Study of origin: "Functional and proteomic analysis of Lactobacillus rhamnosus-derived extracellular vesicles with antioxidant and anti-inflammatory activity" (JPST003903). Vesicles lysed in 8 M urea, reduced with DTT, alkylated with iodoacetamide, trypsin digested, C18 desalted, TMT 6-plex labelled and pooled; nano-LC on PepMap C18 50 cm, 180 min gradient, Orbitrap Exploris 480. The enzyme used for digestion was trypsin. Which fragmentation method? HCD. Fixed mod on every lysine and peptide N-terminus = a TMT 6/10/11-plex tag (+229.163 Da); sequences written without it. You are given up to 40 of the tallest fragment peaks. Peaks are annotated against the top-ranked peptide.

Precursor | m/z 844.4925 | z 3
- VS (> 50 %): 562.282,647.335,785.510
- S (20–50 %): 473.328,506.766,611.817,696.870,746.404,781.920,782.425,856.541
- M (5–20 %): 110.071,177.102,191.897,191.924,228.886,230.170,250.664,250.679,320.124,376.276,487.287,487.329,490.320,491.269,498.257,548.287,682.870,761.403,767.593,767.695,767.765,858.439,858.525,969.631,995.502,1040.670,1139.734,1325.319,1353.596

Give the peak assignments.
647.335: b10++
785.510: y5
562.282: b8++
696.870: b11++
611.817: b9++
746.404: b12++
856.541: y6
782.425: b13++ isotope
781.920: b13++
490.320: y2
858.439: b6
969.631: y7
1040.670: y8
230.170: cleaved tag
376.276: y1
498.257: b7++
995.502: b7
110.071: immonium H
1139.734: y9

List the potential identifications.
ADDLVDHQVAVVAIAPVVNK (prob. 0.99)